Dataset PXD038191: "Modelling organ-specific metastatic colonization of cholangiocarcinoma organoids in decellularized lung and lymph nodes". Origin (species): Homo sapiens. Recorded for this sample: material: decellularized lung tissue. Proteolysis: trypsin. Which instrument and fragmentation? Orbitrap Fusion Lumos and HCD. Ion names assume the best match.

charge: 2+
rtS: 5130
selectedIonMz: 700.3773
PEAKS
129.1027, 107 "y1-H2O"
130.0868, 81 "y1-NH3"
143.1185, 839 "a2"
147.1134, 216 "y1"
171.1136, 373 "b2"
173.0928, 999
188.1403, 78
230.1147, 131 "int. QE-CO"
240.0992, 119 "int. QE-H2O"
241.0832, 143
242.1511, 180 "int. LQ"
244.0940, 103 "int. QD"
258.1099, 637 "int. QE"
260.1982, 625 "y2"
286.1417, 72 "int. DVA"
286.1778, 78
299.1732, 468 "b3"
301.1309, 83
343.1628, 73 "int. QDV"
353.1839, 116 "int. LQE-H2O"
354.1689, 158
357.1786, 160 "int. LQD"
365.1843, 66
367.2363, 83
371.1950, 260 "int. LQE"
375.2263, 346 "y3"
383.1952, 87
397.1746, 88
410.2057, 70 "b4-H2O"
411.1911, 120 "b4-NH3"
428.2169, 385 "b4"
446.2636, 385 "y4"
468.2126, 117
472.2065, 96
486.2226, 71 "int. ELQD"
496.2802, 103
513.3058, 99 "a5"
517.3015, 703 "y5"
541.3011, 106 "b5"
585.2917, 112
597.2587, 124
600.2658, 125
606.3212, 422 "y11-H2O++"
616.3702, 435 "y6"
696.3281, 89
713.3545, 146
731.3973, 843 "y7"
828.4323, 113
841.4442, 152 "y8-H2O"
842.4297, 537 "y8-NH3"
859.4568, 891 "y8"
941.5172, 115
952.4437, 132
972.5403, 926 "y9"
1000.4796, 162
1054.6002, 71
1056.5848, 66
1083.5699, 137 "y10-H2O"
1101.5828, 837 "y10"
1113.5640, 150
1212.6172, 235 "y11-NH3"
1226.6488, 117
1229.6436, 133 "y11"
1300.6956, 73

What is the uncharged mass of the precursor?
1398.740 Da [(m/z − 1.00728) × 2].

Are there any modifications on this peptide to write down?
No modification to report.

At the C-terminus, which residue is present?
K (lysine).

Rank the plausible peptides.
GLQELQDVAADLK (99%)